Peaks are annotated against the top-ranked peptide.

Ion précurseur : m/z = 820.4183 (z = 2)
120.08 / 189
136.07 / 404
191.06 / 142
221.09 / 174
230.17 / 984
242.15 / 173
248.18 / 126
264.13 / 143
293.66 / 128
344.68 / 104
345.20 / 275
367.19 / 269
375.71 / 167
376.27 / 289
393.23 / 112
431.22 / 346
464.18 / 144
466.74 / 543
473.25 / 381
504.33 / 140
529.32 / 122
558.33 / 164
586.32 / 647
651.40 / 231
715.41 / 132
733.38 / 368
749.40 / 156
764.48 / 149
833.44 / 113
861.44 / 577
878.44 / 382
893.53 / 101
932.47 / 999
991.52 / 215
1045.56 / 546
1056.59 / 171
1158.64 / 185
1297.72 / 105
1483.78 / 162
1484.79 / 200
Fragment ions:
m/z 191.06: y2 +GD
m/z 586.32: b3 +(tmt)-NNQ
m/z 733.38: b4 +F
m/z 861.44: b5 +Q
m/z 932.47: b6 +A
m/z 1045.56: b7 +L
m/z 1158.64: b8 +L
m/z 464.18: y4-18
m/z 833.44: a5
m/z 120.08: F immonium
m/z 136.07: Y immonium
m/z 230.17: cleaved tag
What it could be:
* (tmt)-NNQFQALLQYGD (firm)
Formula: C70[13C]4H111N18[15N]O23 | Calculated monoisotopic mass: 1638.8205 Da | Mass error: +1.0 ppm | Explained intensity: 48% | Peptide ends: one end was not made by the enzyme

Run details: The study's record names Homo sapiens and Mus musculus. Sample conditions: method: TMT isobaric labelling, high pH reversed-phase fractionation, nanoLC-MS/MS DDA; fraction: fraction 3. Protease for the digest: trypsin. Ion dissociation was performed by HCD.